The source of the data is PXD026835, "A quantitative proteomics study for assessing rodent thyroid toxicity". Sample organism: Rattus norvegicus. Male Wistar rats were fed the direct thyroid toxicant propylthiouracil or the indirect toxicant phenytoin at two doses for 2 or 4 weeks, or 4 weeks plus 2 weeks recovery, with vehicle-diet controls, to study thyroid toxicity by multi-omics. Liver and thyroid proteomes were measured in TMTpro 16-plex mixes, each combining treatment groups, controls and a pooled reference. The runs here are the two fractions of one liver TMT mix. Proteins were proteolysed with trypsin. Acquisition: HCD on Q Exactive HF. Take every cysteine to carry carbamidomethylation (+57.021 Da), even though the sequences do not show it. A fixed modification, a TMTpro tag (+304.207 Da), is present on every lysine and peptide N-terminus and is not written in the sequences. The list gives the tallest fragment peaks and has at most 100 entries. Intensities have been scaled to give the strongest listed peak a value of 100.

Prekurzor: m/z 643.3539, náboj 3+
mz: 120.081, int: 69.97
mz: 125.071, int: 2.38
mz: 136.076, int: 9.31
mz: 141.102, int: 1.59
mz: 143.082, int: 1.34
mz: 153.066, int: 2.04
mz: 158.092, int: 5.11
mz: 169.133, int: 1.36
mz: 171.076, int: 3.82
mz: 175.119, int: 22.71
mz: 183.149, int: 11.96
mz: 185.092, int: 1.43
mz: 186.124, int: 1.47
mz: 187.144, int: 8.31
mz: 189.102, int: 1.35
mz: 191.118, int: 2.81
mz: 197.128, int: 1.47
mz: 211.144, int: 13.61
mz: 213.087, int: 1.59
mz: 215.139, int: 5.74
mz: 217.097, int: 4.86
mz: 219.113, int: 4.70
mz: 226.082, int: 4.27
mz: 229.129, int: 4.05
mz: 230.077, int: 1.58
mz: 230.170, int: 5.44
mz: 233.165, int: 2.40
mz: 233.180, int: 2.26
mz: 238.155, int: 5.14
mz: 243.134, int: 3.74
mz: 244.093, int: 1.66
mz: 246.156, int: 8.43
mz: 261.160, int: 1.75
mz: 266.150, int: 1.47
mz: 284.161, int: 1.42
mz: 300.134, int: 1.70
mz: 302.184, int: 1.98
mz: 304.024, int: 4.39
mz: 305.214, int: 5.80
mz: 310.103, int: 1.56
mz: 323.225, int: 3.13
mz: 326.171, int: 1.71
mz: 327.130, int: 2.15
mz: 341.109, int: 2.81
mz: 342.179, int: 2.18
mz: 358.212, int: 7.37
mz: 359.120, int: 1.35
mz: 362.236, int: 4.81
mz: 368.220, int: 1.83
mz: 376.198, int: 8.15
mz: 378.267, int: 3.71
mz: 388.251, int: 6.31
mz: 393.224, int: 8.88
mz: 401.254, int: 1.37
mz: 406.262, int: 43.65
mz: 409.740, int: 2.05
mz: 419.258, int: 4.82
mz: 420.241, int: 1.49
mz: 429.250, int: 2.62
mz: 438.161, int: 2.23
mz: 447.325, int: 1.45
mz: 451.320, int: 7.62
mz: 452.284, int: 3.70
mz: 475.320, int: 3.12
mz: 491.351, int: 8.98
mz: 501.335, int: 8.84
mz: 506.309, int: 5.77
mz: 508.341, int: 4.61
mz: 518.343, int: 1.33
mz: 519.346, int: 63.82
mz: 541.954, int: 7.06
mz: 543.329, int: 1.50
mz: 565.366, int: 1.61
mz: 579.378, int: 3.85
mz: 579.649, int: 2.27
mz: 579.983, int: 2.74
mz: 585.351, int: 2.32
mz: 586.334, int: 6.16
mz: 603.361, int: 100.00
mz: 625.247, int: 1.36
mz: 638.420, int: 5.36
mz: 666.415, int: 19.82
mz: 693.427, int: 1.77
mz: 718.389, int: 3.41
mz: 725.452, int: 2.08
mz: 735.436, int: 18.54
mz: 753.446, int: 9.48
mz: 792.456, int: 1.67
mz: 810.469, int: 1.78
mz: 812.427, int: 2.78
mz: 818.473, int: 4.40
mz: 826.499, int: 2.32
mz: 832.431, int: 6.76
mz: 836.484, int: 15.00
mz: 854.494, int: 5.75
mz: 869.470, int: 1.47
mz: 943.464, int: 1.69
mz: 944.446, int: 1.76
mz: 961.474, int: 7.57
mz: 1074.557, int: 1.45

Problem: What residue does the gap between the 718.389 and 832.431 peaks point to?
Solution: That is a gap of 114.042, so it matches asparagine (N) (residue mass 114.043).

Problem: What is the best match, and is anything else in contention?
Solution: {"TIFSTLENDPLFAR": 0.99}

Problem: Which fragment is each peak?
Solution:
603.361  y5
120.081  immonium F
519.346  b2
406.262  b1
175.119  y1
666.415  b3
735.436  b4-18
836.484  b5-18
211.144  PL internal
183.149  PL-28 internal
753.446  b4
491.351  a2
393.224  y3
501.335  b2-18
246.156  y2
187.144  TL-28 internal
376.198  y3-17
961.474  y8
358.212  PLF internal
832.431  y7
586.334  y5-17
305.214  cleaved tag
506.309  y4
854.494  b5
215.139  TL internal
638.420  a3
158.092  y1-17
219.113  FA internal
226.082  EN-18 internal
229.129  y2-17
243.134  LE internal
378.267  a1
718.389  y6
191.118  FA-28 internal
341.109  END-18 internal
429.250  PLFA internal
233.165  IF-28 internal
826.499  a5
327.130  NDP internal
725.452  a4
302.184  y5^2
944.446  y8-17
261.160  IF internal
326.171  DPL internal
943.464  y8-18
244.093  EN internal
213.087  DP internal
230.077  ND internal
197.128  TL-18 internal
1074.557  y9
185.092  DP-28 internal
359.120  END internal

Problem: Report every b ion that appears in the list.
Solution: b1, b2, b3, b4 and b5.

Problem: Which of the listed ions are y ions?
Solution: y1, y2, y3, y4, y5, y6, y7, y8 and y9.

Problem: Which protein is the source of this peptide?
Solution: Peroxisomal acyl-coenzyme A oxidase 3 (Acox3, Q63448), residues 50 to 63.